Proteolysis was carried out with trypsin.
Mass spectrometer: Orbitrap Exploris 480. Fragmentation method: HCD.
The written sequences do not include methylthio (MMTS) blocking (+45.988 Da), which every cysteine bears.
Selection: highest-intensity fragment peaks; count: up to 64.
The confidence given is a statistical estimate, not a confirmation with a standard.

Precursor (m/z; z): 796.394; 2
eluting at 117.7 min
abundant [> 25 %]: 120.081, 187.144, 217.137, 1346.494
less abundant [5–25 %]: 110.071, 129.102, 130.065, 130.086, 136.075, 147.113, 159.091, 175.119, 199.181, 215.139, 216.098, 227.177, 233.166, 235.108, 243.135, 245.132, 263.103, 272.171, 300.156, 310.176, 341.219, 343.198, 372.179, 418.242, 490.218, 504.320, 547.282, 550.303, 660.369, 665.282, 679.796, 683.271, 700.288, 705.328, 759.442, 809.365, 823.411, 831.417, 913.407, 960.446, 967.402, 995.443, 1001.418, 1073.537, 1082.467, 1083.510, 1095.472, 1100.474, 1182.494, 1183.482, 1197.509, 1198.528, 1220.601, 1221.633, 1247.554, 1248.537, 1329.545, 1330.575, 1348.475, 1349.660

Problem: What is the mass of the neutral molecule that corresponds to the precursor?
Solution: Take the m/z, subtract 1.00728, multiply what remains by 2, and you get 1590.773 Da.

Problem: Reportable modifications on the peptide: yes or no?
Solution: None.

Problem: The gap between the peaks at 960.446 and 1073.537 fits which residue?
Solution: Gap of 113.091 observed, consistent with residue mass 113.084 for leucine or isoleucine (L/I).

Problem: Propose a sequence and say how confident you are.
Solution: IEEFLEEVLCPPK [firm]

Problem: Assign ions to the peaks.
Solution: y1 (147.113) | y3 (341.219) | y4 (490.218) | y7 (831.417) | y8 (960.446) | y9 (1073.537) | y10 (1220.601) | y11 (1349.660) | b2 (243.135) | b3 (372.179) | y1-18 (129.102) | y1-17 (130.086) | a2 (215.139) | imm(F) (120.081)